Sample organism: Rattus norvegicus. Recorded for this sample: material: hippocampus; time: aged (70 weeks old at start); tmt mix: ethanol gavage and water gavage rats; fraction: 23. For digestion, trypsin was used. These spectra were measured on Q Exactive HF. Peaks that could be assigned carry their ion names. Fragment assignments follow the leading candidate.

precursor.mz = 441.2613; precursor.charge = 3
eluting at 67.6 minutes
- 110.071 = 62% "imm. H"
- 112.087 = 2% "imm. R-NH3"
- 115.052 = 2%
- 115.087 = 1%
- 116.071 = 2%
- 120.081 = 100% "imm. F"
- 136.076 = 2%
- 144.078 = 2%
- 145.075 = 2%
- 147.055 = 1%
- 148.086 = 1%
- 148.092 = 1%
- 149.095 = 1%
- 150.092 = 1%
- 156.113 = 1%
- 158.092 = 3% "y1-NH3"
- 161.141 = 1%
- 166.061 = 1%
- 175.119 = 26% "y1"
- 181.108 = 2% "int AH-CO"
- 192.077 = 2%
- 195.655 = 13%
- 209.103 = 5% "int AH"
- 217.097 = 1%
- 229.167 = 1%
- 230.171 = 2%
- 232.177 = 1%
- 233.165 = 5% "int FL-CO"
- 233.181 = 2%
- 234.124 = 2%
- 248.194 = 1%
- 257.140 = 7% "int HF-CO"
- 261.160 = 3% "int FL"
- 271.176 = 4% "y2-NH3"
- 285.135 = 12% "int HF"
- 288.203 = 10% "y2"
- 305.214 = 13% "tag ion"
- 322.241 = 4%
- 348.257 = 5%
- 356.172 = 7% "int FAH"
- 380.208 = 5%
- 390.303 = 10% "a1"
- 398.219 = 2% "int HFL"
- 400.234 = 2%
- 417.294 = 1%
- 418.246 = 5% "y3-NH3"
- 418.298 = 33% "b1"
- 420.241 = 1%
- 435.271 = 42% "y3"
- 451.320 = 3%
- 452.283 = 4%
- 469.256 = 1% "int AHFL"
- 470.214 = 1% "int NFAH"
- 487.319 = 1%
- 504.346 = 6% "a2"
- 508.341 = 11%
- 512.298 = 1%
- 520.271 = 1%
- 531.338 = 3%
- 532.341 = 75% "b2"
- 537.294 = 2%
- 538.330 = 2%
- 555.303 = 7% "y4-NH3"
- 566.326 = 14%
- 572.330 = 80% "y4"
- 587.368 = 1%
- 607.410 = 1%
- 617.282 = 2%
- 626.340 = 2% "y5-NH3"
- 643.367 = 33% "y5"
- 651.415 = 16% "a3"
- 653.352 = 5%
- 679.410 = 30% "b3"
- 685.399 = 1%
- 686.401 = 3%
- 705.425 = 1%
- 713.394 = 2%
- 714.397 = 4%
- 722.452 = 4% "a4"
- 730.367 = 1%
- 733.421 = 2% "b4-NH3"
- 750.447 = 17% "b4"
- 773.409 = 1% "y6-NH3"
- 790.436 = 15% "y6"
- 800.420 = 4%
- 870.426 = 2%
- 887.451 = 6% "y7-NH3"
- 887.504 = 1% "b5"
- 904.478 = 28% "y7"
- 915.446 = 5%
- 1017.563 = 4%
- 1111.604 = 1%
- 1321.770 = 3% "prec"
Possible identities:
  [TMTpro]-INFAHFLR (confident, 99%)
Mods: a TMTpro tag on the N-terminus
Chemical formula: C57[13C]7H97N15[15N]2O13
Precursor mass error: -0.5 ppm
Matched intensity: 82%
Backbone bonds with an ion: 7 of 7
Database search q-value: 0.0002
Protein match: Leucine-rich repeat transmembrane neuronal protein 2 (Lrrtm2, D4A7P2)
Species: Rattus norvegicus
Order taken from the database: none